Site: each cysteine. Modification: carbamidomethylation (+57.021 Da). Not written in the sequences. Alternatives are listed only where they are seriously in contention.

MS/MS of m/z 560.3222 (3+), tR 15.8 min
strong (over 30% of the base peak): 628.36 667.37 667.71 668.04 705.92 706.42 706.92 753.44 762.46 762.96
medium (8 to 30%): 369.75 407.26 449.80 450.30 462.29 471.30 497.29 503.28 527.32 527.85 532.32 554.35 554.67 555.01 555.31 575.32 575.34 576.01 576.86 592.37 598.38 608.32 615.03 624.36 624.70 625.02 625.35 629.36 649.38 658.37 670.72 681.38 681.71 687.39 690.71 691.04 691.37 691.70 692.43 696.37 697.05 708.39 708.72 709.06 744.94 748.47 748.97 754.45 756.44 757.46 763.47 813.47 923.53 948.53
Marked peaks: 407.26 (b8^2), 462.29 (y8^2), 497.29 (y4), 527.32 (b5), 527.85 (b10^2), 625.35 (y5), 628.36 (b6), 629.36 (b6 isotope), 649.38 (b12^2), 705.92 (b13^2), 753.44 (y6), 754.45 (y6 isotope), 756.44 (b7), 762.46 (b14^2), 813.47 (b8), 923.53 (y8)
Best hit: ARGLETKGIKQDLIH (0.99)
Modified residues: none; Calculated mass: 1677.9526 Da; Error: -4.7 ppm; Share of listed intensity explained: 32%; Bond coverage: 10 of 14; Protein match: SAP domain-containing ribonucleoprotein (SARNP, P82979); Position in protein: 22-36; Precursor neutral mass: 1677.945 Da

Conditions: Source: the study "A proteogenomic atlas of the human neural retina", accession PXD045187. Sample source (organism): Homo sapiens. Recorded for this sample: material: neural retina; clinical group: healthy (no visual impairment). Proteolytic enzyme: chymotrypsin. The peptides were measured on timsTOF Pro 2. Fragment tolerance: 0.5 m/z.